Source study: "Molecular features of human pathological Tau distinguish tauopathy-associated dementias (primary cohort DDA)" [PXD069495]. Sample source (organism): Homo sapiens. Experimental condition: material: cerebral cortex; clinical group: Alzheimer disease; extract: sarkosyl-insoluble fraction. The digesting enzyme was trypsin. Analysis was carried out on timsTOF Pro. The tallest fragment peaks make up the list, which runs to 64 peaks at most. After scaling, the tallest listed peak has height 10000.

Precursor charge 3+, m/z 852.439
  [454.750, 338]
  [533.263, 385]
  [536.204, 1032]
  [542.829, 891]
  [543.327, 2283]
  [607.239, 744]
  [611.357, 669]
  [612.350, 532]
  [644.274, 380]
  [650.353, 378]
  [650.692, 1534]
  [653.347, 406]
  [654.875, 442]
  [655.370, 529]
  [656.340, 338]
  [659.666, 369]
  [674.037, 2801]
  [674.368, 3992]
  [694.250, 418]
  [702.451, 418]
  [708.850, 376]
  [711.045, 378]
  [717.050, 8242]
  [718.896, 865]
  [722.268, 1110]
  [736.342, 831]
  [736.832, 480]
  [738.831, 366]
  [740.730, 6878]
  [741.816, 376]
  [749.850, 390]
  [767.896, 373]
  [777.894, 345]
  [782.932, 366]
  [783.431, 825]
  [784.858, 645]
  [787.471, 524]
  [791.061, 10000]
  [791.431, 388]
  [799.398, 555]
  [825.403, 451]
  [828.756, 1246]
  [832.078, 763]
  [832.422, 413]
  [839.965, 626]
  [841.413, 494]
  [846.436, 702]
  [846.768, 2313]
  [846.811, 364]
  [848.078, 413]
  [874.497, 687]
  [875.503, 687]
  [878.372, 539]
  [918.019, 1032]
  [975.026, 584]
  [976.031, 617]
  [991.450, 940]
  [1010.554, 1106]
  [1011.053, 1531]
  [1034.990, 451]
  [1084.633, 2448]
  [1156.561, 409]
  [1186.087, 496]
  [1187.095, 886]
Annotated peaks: 536.20: b5; 542.83: y10++; 607.24: b6; 611.36: y11++; 654.88: y12++; 718.90: y13++; 722.27: b7; 736.34: b13++; 740.73: y20+++; 782.93: y14++; 784.86: b14++; 787.47: y7; 791.06: y21+++; 828.76: y22+++; 841.41: b15++; 846.44: p-H2O+++; 846.77: p-NH3+++; 874.50: y8; 875.50: y8 iso1; 878.37: b8; 975.03: y17++; 991.45: b9; 1010.55: y18++; 1011.05: y18++ iso1; 1034.99: b19++; 1084.63: y10; 1186.09: y21++
Candidate: ALC[+47.9847]AEADRLQQSHPLSATQIQVK
Probability correct: 85%
Also possible: none
Mods: trioxidation on C3; Elemental formula: C106H179N33O38S; Monoisotopic mass: 2554.2809 Da; Matched intensity: 53%; Bond coverage: 16 of 22; Organism: Homo sapiens; Observed mass: 2554.295 Da